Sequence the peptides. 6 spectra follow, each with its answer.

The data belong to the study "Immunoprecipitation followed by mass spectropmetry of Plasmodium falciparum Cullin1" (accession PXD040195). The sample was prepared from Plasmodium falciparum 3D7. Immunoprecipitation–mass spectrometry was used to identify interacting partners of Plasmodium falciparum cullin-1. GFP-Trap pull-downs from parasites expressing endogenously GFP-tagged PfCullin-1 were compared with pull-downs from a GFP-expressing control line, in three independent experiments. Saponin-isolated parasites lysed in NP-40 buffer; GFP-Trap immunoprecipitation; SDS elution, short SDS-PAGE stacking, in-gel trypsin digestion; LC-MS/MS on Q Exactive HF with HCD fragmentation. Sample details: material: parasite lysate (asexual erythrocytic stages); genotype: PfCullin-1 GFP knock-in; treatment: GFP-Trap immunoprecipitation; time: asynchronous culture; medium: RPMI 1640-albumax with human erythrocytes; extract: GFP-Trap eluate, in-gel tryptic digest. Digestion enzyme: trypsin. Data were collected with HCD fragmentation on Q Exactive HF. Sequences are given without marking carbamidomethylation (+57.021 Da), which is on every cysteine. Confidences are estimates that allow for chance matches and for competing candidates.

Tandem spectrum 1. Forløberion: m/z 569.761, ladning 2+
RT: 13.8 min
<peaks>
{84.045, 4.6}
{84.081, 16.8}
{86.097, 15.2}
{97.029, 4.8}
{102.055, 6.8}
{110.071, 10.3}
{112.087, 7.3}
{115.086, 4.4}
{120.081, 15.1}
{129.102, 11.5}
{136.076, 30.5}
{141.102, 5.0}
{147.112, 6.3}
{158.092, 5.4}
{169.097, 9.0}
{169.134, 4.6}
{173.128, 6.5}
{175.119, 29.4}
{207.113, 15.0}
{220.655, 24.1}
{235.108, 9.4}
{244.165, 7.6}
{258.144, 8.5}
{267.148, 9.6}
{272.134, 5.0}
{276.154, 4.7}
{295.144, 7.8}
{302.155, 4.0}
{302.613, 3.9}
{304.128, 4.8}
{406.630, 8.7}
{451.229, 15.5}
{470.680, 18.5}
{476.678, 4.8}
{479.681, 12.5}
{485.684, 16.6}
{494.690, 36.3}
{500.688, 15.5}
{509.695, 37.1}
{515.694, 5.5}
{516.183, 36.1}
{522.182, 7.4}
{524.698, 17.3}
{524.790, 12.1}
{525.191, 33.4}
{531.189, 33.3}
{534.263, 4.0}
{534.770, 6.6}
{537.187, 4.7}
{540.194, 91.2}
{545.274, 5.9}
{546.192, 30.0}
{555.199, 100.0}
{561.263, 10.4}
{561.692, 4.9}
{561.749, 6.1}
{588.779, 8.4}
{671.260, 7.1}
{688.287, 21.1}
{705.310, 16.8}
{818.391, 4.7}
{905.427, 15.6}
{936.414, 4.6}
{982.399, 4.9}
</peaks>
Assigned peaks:
84.045  Imm-E-H2O
102.055  Imm-E
112.087  Imm-R-NH3
120.081  Imm-F
158.092  y1-NH3
175.119  y1
272.134  b2
451.229  y3
671.260  b6-NH3
688.287  b6
982.399  y8
Likeliest peptide: RDEATDFER
Probability: 90%
Molecular formula: C46H71N15O19 | Matched intensity: 13% | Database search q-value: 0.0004 | Taxon: Plasmodium falciparum | Measured neutral mass: 1137.507 Da

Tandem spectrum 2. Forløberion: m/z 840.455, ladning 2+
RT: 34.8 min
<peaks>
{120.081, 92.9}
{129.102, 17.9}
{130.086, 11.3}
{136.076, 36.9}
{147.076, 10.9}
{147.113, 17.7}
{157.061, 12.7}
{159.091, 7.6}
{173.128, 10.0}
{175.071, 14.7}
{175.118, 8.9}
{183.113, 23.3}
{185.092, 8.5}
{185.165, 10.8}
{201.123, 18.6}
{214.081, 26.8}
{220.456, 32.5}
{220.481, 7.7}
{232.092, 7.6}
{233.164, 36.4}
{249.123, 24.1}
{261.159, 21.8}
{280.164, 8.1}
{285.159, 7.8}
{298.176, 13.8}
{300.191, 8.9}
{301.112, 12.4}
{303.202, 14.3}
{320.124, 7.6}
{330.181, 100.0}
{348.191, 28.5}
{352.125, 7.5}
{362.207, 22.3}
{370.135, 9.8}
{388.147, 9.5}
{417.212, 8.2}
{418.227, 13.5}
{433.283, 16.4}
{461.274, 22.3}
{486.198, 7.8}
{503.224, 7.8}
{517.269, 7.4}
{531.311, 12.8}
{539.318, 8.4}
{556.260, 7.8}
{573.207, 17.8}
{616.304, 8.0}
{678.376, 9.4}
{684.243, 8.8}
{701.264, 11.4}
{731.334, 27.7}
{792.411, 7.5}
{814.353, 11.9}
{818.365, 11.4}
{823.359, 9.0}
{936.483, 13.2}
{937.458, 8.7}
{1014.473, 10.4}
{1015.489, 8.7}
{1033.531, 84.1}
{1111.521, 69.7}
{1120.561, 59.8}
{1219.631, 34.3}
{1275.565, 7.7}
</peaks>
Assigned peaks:
120.081  Imm-F
129.102  y1-H2O
130.086  y1-NH3
147.113  y1
173.128  a2
183.113  b2-H2O
185.092  int SP
201.123  b2
233.164  int FI-CO
249.123  int TF
261.159  int FI
300.191  int IVS
303.202  y3
330.181  b3-H2O
348.191  b3
362.207  int TFI
418.227  y4
433.283  a4
461.274  b4
503.224  int PGSNF
517.269  y10++
531.311  y5
616.304  int PGSNFI
678.376  y6
936.483  y9
1033.531  y10
1120.561  y11
1219.631  y12
Likeliest peptide: VTFIVSPGSNFIDGVK
Probability: 99%
Molecular formula: C78H122N18O23 | Matched intensity: 60% | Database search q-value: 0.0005 | Taxon: Plasmodium falciparum | Measured neutral mass: 1678.895 Da

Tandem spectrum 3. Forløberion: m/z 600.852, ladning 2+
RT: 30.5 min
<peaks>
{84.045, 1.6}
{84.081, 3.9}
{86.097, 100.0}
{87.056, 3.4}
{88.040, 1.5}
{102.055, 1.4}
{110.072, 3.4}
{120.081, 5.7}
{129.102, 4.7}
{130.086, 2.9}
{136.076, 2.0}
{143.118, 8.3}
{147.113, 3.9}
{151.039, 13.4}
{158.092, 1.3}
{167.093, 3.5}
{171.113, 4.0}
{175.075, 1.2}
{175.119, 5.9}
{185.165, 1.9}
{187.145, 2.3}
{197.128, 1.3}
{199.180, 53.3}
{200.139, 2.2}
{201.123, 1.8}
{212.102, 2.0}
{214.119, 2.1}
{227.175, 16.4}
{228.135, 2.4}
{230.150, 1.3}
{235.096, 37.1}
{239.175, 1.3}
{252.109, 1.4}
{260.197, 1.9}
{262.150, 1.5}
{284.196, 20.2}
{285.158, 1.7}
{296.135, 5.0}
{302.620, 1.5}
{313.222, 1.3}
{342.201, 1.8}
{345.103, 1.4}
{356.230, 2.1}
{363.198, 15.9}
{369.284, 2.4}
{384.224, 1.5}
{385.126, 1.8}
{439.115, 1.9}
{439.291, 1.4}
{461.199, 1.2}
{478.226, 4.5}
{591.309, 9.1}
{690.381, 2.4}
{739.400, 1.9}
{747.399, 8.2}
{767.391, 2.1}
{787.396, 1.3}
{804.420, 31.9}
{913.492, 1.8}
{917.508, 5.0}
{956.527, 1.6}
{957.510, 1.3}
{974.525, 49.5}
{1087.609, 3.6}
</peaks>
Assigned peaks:
86.097  Imm-L/I
88.040  Imm-D
143.118  int IG-CO
158.092  y1-NH3
171.113  int IG
175.119  y1
199.180  a2
214.119  int GGV
227.175  b2
228.135  int GLG
262.150  y2
284.196  b3
285.158  int GLGG
363.198  y3
461.199  y4-NH3
478.226  y4
591.309  y5
690.381  y6
747.399  y7
787.396  y8-NH3
804.420  y8
917.508  y9
974.525  y10
1087.609  y11
Likeliest peptide: IIGLGGVLDTSR
Probability: 99%
Molecular formula: C52H93N15O17 | Matched intensity: 72% | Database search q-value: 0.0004 | Taxon: Plasmodium falciparum | Measured neutral mass: 1199.689 Da

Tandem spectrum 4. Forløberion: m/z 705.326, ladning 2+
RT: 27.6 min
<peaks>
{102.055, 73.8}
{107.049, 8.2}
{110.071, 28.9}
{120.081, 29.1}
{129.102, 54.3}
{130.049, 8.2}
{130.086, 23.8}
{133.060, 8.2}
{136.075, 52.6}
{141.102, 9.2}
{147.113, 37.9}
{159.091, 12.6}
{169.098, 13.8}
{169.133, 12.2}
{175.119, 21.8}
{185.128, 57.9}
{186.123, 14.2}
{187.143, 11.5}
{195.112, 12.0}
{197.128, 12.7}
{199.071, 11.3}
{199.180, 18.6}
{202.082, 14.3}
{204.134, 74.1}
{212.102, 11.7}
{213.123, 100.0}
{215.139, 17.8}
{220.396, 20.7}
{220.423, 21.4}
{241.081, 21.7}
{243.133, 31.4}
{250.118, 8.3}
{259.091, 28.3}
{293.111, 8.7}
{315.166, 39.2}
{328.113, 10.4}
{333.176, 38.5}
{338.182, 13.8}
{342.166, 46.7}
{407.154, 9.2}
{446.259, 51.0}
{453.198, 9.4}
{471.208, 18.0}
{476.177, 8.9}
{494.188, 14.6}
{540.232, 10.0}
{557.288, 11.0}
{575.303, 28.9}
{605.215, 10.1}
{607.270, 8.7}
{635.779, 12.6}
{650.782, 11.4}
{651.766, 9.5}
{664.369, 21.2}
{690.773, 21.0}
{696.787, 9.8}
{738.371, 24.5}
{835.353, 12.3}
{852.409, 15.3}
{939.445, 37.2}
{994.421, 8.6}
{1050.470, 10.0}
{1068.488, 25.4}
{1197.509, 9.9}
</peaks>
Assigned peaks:
102.055  a1
120.081  Imm-F
129.102  y1-H2O
130.086  y1-NH3
147.113  y1
199.071  b2-H2O
315.166  y3-H2O
328.113  b3-H2O
333.176  y3
557.288  y5-H2O
575.303  y5
835.353  b7
Likeliest peptide: ESELFDNIEDAK
Probability: 90%
Molecular formula: C60H92N14O25 | Matched intensity: 26% | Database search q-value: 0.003 | Taxon: Plasmodium falciparum | Measured neutral mass: 1408.637 Da

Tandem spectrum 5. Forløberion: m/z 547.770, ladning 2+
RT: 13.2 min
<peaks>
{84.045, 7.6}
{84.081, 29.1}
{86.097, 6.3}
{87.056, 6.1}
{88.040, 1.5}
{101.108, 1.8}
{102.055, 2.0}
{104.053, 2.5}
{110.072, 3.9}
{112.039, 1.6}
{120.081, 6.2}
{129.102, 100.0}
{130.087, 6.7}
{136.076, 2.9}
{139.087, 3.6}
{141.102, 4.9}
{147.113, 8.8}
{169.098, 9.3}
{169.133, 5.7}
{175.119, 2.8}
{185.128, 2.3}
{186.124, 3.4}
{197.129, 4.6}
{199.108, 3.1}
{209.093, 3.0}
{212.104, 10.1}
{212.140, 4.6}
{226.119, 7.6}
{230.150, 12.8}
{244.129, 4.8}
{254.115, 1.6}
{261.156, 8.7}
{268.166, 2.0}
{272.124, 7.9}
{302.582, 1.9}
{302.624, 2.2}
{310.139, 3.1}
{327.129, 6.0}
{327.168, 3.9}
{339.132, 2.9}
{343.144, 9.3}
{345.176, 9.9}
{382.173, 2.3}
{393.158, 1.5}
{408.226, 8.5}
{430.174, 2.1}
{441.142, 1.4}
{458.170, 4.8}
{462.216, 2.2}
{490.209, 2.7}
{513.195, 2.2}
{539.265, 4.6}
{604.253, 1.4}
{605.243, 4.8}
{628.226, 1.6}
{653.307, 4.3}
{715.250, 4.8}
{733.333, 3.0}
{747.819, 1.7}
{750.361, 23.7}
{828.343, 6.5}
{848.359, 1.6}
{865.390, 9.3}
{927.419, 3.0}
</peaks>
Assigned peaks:
84.081  Imm-K-NH3
87.056  Imm-N
88.040  Imm-D
101.108  Imm-K
104.053  Imm-M
120.081  Imm-F
129.102  y1-H2O
130.087  y1-NH3
147.113  y1
212.140  b2-H2O
230.150  b2
244.129  y2-NH3
261.156  y2
327.129  int DPN
327.168  b3-H2O
343.144  int PNM
345.176  b3
393.158  int NMF
408.226  y3
458.170  int DPNM
490.209  int PNMF
539.265  y4
604.253  int PNMFN
653.307  y5
733.333  y6-NH3
750.361  y6
848.359  y7-NH3
865.390  y7
Likeliest peptide: TKDPNMFNK
Probability: 99%
Molecular formula: C47H75N13O15S | Matched intensity: 67% | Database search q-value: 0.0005 | Taxon: Plasmodium falciparum | Measured neutral mass: 1093.525 Da

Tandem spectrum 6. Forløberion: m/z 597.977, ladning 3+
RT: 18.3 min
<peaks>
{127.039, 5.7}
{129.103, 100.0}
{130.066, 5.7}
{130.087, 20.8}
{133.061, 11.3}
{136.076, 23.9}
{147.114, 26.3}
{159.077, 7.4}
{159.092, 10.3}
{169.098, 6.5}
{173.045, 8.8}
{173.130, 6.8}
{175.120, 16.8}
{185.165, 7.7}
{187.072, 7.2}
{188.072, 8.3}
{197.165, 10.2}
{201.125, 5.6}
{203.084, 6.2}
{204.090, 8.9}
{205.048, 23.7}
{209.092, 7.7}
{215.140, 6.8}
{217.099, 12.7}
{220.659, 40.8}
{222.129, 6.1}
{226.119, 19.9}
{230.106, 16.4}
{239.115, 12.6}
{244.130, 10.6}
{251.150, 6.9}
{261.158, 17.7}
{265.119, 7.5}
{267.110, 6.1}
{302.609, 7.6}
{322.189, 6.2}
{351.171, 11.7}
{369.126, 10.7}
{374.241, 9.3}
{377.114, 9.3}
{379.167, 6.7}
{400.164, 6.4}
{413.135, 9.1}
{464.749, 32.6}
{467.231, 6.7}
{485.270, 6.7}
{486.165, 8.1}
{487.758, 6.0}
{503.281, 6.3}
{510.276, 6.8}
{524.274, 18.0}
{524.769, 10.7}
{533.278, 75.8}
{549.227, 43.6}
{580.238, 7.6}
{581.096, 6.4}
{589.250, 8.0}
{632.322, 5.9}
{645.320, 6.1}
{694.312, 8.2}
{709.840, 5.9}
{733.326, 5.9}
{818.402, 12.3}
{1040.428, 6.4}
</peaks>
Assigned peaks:
129.103  y1-H2O
130.087  y1-NH3
147.114  y1
159.092  Imm-W
244.130  y2-NH3
261.158  y2
374.241  y3
485.270  y4-H2O
487.758  b8++
503.281  y4
632.322  y5
645.320  b10++
709.840  b11++
818.402  y6
Likeliest peptide: KIHTVEHEWEELNK
Probability: 90%
Molecular formula: C80H122N22O25 | Matched intensity: 28% | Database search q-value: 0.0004 | Taxon: Plasmodium falciparum | Measured neutral mass: 1790.909 Da